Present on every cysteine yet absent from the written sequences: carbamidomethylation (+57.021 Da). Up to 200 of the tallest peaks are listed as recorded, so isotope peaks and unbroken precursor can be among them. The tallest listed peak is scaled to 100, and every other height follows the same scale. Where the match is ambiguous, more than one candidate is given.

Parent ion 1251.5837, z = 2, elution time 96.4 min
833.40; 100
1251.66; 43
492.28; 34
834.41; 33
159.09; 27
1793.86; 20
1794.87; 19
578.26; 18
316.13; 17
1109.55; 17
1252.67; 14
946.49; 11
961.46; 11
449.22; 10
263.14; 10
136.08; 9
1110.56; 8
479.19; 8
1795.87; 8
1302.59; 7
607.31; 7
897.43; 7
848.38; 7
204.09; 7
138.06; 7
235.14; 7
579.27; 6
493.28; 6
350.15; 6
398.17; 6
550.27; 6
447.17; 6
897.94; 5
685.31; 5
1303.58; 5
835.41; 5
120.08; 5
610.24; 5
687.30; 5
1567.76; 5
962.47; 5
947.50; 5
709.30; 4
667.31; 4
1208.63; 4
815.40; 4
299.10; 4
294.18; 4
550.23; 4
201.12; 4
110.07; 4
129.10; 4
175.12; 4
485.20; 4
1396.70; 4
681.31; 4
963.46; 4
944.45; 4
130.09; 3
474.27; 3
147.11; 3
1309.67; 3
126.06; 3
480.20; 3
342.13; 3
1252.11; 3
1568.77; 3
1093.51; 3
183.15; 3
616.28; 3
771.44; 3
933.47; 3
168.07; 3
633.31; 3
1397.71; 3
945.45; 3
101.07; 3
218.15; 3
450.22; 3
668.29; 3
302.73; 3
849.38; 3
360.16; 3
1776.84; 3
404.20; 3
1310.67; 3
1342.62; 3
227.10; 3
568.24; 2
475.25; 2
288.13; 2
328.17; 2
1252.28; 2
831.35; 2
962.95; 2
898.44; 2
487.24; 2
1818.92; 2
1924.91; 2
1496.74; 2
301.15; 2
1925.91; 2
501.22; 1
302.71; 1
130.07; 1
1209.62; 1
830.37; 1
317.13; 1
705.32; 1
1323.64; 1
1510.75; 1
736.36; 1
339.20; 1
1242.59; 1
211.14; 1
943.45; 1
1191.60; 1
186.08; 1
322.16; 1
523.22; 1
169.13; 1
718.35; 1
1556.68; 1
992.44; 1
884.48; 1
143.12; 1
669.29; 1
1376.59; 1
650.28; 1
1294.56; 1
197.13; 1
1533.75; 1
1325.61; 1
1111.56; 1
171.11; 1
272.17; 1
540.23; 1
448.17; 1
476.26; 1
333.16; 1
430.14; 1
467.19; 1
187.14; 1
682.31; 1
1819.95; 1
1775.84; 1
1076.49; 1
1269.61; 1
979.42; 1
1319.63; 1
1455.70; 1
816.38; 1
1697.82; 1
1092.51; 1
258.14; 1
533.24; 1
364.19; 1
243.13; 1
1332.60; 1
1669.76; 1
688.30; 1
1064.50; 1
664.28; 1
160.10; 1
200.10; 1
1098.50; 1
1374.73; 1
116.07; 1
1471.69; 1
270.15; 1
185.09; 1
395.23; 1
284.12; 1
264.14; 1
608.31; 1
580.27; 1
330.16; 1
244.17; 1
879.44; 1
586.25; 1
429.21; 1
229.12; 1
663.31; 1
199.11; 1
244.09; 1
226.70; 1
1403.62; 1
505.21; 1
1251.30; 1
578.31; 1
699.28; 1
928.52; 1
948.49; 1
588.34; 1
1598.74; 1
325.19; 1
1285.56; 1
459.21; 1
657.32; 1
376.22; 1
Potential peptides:
- VYWEMPEGNSTVYIPEDPTFK, very strong
Formula: C116H164N24O36S | Calculated monoisotopic mass: 2501.1461 Da | Mass error: +2.7 ppm | Intensity explained: 67% | Bond coverage: 18 of 20 | From protein: Ammonium transporter Rh type C (RHCG, Q9UBD6) | Taxon: Homo sapiens | Measured neutral mass: 2501.153 Da
Peak identities: 120.08 -> F immonium, 129.10 -> y1-H2O, 130.09 -> y1-NH3, 136.08 -> Y immonium, 147.11 -> y1, 159.09 -> W immonium, 160.10 -> W immonium iso1, 171.11 -> internal PT-CO, 183.15 -> internal IP-CO, 199.11 -> internal PT, 201.12 -> internal TV, 211.14 -> internal IP, 227.10 -> internal PE, 235.14 -> a2, 263.14 -> b2, 264.14 -> b2 iso1, 284.12 -> internal PEG, 288.13 -> internal WE-CO, 294.18 -> y2, 316.13 -> internal WE, 317.13 -> internal WE iso1, 322.16 -> internal YW-CO, 342.13 -> internal PED, 350.15 -> internal YW, 364.19 -> internal TVY, 376.22 -> internal VYI, 395.23 -> y3, 398.17 -> internal PEGN, 447.17 -> internal WEM, 448.17 -> internal WEM iso1, 449.22 -> b3, 450.22 -> b3 iso1, 474.27 -> y4-H2O, 475.25 -> y4-NH3, 476.26 -> y4-NH3 iso1, 479.19 -> internal YWE, 480.20 -> internal YWE iso1, 485.20 -> internal PEGNS, 492.28 -> y4, 493.28 -> y4 iso1, 540.23 -> internal PEDPT, 550.27 -> a4, 578.26 -> b4, 579.27 -> b4 iso1, 580.27 -> b4 iso2, 607.31 -> y5, 608.31 -> y5 iso1, 610.24 -> internal YWEM, 681.31 -> a5, 682.31 -> a5 iso1, 687.30 -> internal PEDPTF, 688.30 -> internal PEDPTF iso1, 709.30 -> b5, 718.35 -> y6-H2O, 736.36 -> y6, 815.40 -> y7-H2O, 816.38 -> y7-NH3, 833.40 -> y7, 834.41 -> y7 iso1, 835.41 -> y7 iso2, 897.43 -> y16^2, 897.94 -> y16^2 iso1, 898.44 -> y16^2 iso2, 946.49 -> y8, 947.50 -> y8 iso1, 962.95 -> y17^2, 1092.51 -> y9-NH3, 1109.55 -> y9, 1110.56 -> y9 iso1, 1111.56 -> y9 iso2, 1191.60 -> y10-NH3, 1208.63 -> y10, 1309.67 -> y11, 1310.67 -> y11 iso1, 1376.59 -> b12-NH3, 1396.70 -> y12, 1397.71 -> y12 iso1, 1510.75 -> y13, 1556.68 -> b13, 1567.76 -> y14, 1568.77 -> y14 iso1, 1669.76 -> b14, 1775.84 -> y16-H2O, 1776.84 -> y16-NH3, 1793.86 -> y16, 1794.87 -> y16 iso1, 1795.87 -> y16 iso2, 1924.91 -> y17, 1925.91 -> y17 iso1

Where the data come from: The origin of the sample is Homo sapiens. Sample conditions: material: saliva; clinical group: healthy; fraction: 6. Fragmentation = HCD.